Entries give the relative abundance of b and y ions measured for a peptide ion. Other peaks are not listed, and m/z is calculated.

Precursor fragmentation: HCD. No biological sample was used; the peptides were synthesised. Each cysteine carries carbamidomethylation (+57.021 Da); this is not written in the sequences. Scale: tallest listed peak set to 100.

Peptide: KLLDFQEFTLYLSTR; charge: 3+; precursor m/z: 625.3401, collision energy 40
(1235.667,2) b10
(1129.589,4) y9
(1122.583,5) b9
(1021.535,3) b8
(1000.546,7) y8
(874.467,20) b7
(853.478,34) y7
(752.430,40) y6
(745.424,12) b6
(639.346,100) y5
(617.366,10) b5
(561.795,3) b9²⁺
(476.283,57) y4
(470.297,17) b4
(363.199,38) y3
(355.270,9) b3
(276.167,5) y2
(242.186,3) b2
(175.119,26) y1

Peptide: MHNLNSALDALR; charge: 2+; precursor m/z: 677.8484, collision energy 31
(1086.590,86) y10
(1067.494,2) b10
(996.457,2) b9
(972.547,33) y9
(859.463,36) y8
(768.346,3) b7
(745.420,16) y7
(658.388,7) y6
(612.328,43) y11²⁺
(610.277,3) b5
(587.351,6) y5
(496.234,9) b4
(474.267,6) y4
(383.150,33) b3
(359.240,20) y3
(269.107,100) b2
(175.119,17) y1

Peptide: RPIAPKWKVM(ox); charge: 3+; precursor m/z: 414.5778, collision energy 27
(875.481,1) y7
(849.509,2) b7
(804.444,9) y6
(707.391,13) y5
(663.430,8) b6
(579.296,56) y4
(543.312,4) y9²⁺
(538.840,9) b9²⁺
(535.335,2) b5
(489.306,9) b8²⁺
(438.282,100) b4
(425.258,4) b7²⁺
(402.725,27) y6²⁺
(367.245,26) b3
(354.199,3) y5²⁺
(332.219,2) b6²⁺
(290.152,2) y4²⁺
(268.171,2) b5²⁺
(265.122,9) y2
(254.161,5) b2
(166.053,15) y1

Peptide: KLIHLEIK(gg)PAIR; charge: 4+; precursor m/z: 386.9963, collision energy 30
(847.540,6) b7
(734.456,10) b6
(605.413,2) b5
(492.329,9) b4
(456.293,100) y4
(424.274,13) b7²⁺
(367.732,10) b6²⁺
(359.240,19) y3
(355.270,2) b3
(303.210,1) b5²⁺
(288.203,24) y2
(271.176,4) y6³⁺
(246.668,2) b4²⁺
(242.186,2) b2
(228.650,17) y4²⁺
(175.119,13) y1

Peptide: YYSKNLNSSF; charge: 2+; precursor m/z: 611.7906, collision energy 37
(1059.510,3) y9
(896.447,16) y8
(883.431,3) b7
(809.415,4) y7
(769.388,10) b6
(681.320,3) y6
(656.304,12) b5
(567.277,1) y5
(542.261,3) b4
(454.193,3) y4
(414.166,6) b3
(340.150,4) y3
(327.134,22) b2
(253.118,43) y2
(166.086,100) y1